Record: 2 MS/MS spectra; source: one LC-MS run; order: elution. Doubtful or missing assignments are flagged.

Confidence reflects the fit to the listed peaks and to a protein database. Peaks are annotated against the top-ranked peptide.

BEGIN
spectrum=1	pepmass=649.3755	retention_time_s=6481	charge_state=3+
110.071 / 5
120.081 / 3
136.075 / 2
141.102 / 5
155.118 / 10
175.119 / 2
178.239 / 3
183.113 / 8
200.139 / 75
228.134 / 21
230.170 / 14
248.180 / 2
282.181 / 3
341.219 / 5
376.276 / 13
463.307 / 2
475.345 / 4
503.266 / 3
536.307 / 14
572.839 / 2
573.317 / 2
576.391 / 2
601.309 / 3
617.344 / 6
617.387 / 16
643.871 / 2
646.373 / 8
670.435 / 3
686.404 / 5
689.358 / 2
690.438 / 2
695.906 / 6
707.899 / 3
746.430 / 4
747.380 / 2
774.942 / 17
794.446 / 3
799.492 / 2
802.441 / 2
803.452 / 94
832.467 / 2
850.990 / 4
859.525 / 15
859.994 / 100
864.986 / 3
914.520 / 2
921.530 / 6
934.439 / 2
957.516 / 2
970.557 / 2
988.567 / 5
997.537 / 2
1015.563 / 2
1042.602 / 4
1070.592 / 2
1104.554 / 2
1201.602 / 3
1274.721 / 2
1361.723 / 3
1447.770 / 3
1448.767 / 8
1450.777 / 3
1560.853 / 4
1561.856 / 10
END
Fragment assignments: 376.276 is y1 +K(tmt), 536.307 is y2 +C(cam), 859.525 is y5 +PII, 988.567 is y6 +E, 572.839 is y7 2+ +R, 646.373 is y8 2+ +F, 695.906 is y9 2+ +V, 746.430 is y10 2+ +T, 774.942 is y11 2+ +G, 803.452 is y12 2+ +G, 859.994 is y13 2+ +L, 228.134 is b2 +NI, 341.219 is b3 +L, 802.441 is b8, 970.557 is y6-H2O, 1274.721 is y8-NH3, 794.446 is y12-H2O 2+, 850.990 is y13-H2O 2+, 200.139 is a2, 120.081 is imm F, 230.170 is whole tag
ID: NILGGTVFREPIIC(cam)K(tmt) (99%)
Chemical formula: C85[13C]4H149N22[15N]O23S

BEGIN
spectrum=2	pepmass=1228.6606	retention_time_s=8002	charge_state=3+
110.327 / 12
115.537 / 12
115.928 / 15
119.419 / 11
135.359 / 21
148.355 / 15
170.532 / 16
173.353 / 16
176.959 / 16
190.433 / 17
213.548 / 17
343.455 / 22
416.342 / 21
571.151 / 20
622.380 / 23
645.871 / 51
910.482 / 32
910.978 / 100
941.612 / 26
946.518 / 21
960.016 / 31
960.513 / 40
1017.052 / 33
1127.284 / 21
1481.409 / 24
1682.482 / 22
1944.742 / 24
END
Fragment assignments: 645.871 is b9 2+, 910.482 is b14 2+, 960.016 is b15 2+ +V, 910.978 is b14 2+ 13C, 960.513 is b15 2+ 13C
ID: (tmt)-LERPVTHIDQTGENVLVETLNQEVYEAK(tmt) via the M+1 peak (35%); else (tmt)-LERPVTHIDQTGEN(deam)VLVETLNQEVYEAK(tmt) (20%)

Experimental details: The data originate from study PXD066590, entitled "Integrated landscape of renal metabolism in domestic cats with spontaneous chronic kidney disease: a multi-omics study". Sample organism: Felis catus. Recorded for this sample: material: kidney medulla. Enzymatic digestion was performed using trypsin. For these measurements the instrument was Orbitrap Fusion Lumos.